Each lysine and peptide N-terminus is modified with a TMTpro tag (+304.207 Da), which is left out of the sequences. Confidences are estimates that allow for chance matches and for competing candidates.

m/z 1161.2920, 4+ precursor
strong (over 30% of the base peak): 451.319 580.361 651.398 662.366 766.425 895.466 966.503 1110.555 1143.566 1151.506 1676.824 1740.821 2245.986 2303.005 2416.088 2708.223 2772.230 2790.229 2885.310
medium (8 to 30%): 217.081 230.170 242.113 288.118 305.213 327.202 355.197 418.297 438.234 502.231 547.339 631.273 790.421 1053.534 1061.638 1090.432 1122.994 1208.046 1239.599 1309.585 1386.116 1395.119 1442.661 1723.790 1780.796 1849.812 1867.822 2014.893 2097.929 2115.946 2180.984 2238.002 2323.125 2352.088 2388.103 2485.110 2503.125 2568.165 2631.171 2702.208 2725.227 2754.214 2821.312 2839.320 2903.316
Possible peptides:
1) LEDQM[Oxidation]QEDREEGSFTEGLSEASLPSGLM[Oxidation]EGSAEDAEK [0.99]
Modifications: oxidation on M5 and oxidation on M28 | Chemical formula: C179[13C]14H307N45[15N]4O78S2 | Share of listed intensity explained: 66% | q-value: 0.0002 | Protein: Caveolae-associated protein 2 (Cavin2, Q63918) | Residues: 315-351 | Organism: Mus musculus | Order not shown by the fragments: M5-D8, R9-G12, S19-E20, P24-M28
Interpreted peaks: 451.32 is y1 | 580.36 is y2 | 651.40 is y3 | 766.43 is y4 | 895.47 is y5 | 966.50 is y6 | 1053.53 is y7 | 1110.56 is y8 | 1239.60 is y9 | 1740.82 is y14 | 418.30 is b1 | 547.34 is b2 | 662.37 is b3 | 790.42 is b4 | 1309.59 is b8 | 1780.80 is b12 | 1867.82 is b13 | 2014.89 is b14 | 2115.95 is b15 | 1122.99 is b16^2 | 1151.51 is b17^2 | 1208.05 is b18^2 | 2631.17 is b20 | 2702.21 is b21 | 1395.12 is b22^2 | 1676.82 is y14-CH4SO | 2323.13 is y20-H2O | 1849.81 is b13-H2O | 2097.93 is b15-H2O | 2180.98 is b16-CH4SO | 2238.00 is b17-CH4SO | 2485.11 is b19-NH3 | 2725.23 is b22-CH4SO | 1386.12 is b22-H2O^2 | 2885.31 is b23-NH3 | 1442.66 is b23-H2O^2 | 217.08 is int(SE) | 242.11 is int(PSG) | 288.12 is int(TEG) | 355.20 is int(LPSG) | 502.23 is int(PSGLM[Oxidation]) | 631.27 is int(PSGLM[Oxidation]E) | 305.21 is intact tag

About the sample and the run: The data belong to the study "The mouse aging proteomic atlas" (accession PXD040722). The analysed material came from Mus musculus. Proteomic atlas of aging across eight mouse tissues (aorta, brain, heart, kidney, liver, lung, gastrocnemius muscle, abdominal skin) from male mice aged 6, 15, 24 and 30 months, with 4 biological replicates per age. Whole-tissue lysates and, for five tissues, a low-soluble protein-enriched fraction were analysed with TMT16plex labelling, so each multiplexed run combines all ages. Sample conditions: strain: C57BL/6J; genotype: wild type; mixed in run: ages 6, 15, 24 and 30 months. Digestion of the proteins employed trypsin. These spectra were measured on Orbitrap Fusion Lumos.